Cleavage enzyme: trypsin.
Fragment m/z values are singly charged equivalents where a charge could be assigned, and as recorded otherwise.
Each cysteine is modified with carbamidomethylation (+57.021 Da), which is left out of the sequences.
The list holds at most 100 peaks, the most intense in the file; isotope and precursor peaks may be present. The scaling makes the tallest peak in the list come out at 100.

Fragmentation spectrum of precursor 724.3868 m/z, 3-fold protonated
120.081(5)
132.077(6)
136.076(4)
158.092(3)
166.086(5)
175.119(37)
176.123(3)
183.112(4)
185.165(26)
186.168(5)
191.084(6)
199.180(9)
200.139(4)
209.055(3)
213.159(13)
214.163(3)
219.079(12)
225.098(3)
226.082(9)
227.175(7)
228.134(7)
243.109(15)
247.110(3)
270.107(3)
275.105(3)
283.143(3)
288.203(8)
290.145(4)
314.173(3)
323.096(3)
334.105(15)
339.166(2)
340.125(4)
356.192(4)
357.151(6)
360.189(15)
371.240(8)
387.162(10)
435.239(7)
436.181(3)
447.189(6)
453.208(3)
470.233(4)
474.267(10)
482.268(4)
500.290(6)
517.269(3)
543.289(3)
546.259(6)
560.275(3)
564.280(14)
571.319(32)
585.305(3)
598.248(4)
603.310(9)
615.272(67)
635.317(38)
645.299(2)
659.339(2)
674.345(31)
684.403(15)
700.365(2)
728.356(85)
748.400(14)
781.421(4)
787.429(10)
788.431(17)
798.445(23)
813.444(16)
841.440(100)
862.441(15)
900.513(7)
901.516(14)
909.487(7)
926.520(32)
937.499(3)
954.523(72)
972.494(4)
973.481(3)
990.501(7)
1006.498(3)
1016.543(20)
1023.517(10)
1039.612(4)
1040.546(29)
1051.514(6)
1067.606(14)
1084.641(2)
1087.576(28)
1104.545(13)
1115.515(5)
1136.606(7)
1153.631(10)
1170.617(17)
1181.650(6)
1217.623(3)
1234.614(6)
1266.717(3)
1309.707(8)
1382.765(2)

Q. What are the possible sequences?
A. RDDIDIILINQNIAEM(ox)IR
Match confidence: very strong, 99%

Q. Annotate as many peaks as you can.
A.
158.092	y1-NH3
175.119	y1
176.123	y1 M+1
199.180	II-CO internal
200.139	IN-CO internal
227.175	II internal
228.134	IN internal
243.109	NQ internal
288.203	y2
314.173	IAE internal
356.192	INQ internal
357.151	NQN internal
371.240	y3-CH4SO
387.162	b3
435.239	y3
470.233	INQN internal
564.280	y4
571.319	y5-CH4SO
598.248	b5-NH3
615.272	b5
635.317	y5
684.403	y6-CH4SO
700.365	a6
728.356	b6
748.400	y6
798.445	y7-CH4SO
813.444	a7
841.440	b7
862.441	y7
937.499	b8-NH3
954.523	b8
972.494	y8-H2O
973.481	y8-NH3
990.501	y8
1039.612	a9
1040.546	y9-CH4SO
1067.606	b9
1104.545	y9
1153.631	y10-CH4SO
1181.650	b10
1217.623	y10
1266.717	y11-CH4SO
1309.707	b11